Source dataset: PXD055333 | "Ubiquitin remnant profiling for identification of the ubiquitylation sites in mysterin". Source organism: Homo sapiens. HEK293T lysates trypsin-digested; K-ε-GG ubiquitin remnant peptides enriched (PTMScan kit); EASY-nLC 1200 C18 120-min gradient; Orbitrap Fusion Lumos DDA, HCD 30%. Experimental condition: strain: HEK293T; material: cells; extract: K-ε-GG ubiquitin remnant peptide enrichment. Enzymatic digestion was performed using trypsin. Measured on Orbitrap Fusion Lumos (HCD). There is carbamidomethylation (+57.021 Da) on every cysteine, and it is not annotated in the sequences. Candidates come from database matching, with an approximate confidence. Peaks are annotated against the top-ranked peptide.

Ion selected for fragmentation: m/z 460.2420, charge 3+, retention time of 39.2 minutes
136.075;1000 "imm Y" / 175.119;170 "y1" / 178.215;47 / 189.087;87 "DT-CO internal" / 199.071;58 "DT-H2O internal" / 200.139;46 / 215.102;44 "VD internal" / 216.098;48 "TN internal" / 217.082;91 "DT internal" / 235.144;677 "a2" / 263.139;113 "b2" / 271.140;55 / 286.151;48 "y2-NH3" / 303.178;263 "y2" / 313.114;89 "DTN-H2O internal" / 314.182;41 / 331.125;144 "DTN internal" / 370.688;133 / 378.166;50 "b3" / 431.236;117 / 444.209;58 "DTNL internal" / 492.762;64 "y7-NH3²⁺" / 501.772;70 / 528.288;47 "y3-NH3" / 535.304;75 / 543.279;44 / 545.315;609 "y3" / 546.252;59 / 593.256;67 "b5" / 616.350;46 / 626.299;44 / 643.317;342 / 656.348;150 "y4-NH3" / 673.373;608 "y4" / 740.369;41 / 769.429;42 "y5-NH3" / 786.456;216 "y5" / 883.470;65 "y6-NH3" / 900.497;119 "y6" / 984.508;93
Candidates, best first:
  YVDTNLQK(+114.04)QR, 0.99
Modifications: a diglycine remnant of ubiquitin on K8; Formula: C58H95N19O20; Theoretical neutral mass: 1377.7001 Da; Intensity explained: 80%; Backbone bonds with an ion: 8 of 9; Species: Homo sapiens